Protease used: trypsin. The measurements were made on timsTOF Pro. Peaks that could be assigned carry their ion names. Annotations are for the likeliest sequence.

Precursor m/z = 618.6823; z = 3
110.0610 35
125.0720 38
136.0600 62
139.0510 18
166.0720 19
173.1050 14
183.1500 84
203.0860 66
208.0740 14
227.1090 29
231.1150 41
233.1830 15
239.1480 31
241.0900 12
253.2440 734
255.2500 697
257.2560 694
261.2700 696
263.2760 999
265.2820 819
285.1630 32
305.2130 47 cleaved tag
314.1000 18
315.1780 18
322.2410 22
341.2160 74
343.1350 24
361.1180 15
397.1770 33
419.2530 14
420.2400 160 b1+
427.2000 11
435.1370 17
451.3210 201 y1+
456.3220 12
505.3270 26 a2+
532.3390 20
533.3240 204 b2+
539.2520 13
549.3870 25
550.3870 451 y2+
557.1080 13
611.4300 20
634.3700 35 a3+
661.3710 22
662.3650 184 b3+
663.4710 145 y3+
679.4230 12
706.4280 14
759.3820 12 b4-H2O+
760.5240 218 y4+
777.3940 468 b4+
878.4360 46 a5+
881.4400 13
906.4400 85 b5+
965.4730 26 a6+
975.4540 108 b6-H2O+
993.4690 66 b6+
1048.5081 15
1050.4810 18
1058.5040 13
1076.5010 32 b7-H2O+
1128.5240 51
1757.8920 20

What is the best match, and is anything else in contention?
{"(+304.21)-DLEDESTPIVK(+304.21)": "almost certain, 99%"}